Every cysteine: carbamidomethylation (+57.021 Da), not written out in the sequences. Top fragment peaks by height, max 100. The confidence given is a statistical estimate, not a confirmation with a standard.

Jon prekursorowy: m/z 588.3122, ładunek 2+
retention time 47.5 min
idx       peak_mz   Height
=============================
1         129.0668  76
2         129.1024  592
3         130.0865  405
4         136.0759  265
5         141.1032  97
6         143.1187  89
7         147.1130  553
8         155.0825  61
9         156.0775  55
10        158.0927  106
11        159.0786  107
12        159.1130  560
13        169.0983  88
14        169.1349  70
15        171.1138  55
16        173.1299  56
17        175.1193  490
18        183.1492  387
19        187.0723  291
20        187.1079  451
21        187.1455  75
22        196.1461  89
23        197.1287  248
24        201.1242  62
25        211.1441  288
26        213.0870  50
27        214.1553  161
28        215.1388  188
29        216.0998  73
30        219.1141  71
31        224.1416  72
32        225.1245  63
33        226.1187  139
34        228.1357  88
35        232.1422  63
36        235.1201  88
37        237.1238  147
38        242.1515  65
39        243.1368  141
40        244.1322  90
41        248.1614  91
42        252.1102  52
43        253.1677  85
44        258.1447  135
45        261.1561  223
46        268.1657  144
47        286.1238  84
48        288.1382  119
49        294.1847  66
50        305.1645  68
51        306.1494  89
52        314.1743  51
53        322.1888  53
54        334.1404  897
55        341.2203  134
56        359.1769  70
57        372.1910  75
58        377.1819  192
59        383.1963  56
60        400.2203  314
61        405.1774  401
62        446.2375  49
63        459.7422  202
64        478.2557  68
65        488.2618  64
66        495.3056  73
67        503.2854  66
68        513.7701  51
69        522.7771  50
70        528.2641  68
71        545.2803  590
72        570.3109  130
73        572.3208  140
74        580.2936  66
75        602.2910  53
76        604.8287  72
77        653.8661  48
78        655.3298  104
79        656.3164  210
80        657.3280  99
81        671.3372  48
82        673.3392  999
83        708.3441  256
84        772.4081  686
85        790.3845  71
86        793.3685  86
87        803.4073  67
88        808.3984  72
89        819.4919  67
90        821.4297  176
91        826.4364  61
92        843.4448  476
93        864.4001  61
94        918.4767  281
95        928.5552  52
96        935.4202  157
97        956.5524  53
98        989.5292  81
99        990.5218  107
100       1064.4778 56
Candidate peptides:
1. SVAPLTETETK (confidence 99%)
Modifications: none
Molecular formula: C50H86N12O20
Calculated mass: 1174.6081 Da
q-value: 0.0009
From protein: Peptidase M20 dimerisation domain-containing protein (A0A8R2APB7)
Taxon: Bombyx mori
Stretches of unproven order: S1-V2, T6-E7, T8-E9
Fragment annotation:
  129.10 y1-H2O+
  130.09 y1-NH3+
  147.11 y1+
  159.11 a2+
  169.10 b2-H2O+
  187.11 b2+
  248.16 y2+
  258.14 b3+
  268.17 int(VAP)
  459.74 y8++
  478.26 y4+
  708.34 y6+
  803.41 y7-H2O+
  821.43 y7+
  918.48 y8+
  989.53 y9+

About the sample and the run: This sample is of Bombyx mori origin. Sample details: material: whole animal; time: egg, freshly laid (white); stage: egg. The proteins were cleaved with trypsin. Spectra were recorded on Orbitrap Exploris 480 using HCD fragmentation.